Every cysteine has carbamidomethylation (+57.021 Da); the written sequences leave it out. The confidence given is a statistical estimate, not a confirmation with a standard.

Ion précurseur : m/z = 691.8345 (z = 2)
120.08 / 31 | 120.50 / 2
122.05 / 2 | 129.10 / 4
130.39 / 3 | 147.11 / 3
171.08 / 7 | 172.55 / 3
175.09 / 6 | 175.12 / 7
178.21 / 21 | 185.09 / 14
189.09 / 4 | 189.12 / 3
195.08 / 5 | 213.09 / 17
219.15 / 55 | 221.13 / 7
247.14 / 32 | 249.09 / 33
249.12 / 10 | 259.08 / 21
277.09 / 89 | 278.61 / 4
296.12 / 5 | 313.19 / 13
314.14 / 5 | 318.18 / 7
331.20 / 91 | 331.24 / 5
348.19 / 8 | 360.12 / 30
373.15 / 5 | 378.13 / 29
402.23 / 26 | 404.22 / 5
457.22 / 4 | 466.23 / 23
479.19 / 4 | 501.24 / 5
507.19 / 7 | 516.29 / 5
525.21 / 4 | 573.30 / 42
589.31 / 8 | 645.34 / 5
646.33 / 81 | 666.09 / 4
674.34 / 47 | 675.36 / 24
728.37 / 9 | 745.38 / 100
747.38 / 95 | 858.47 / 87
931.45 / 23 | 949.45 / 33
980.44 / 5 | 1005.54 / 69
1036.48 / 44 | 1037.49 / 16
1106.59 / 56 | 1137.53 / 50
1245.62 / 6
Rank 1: M[+15.9949]ETFLATGNAPSK
Assignment confidence: 0.99
PTMs: oxidation on M1
Calculated mass: 1381.6548 Da
Error: -0.2 ppm
Intensity explained: 58%
Bond coverage: 10 of 12
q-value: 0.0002
Protein match: DNA-directed RNA polymerase subunit beta (LOC113494851, A0A7E5VLE3)
Protein's organism: Trichoplusia ni
Neutral mass: 1381.654 Da
Matched peaks: F immonium (120.08), y1-H2O (129.10), y1 (147.11), int. PS (185.09), b2-CH4SO (213.09), int. TF-CO (221.13), a2 (249.09), int. TF (249.12), b2-H2O (259.08), b2 (277.09), y3-H2O (313.19), b3-CH4SO (314.14), y3 (331.20), b3-H2O (360.12), b3 (378.13), y4 (402.23), b4-H2O (507.19), y5 (516.29), b4 (525.21), y6 (573.30), y7 (674.34), y8-NH3 (728.37), y8 (745.38), y9 (858.47), y10 (1005.54), y11 (1106.59)

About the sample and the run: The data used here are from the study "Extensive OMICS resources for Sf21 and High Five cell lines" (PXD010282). Species in the dataset: Spodoptera frugiperda and Trichoplusia ni. Conditions of this sample: strain: High Five; material: cells; extract: tryptic peptides, high pH reversed-phase prefractionated; method: MaxQuant Andromeda peak list, HCD FTMS. Peptides were produced with trypsin as the protease. Fragment m/z values are singly charged equivalents where a charge could be assigned, and as recorded otherwise.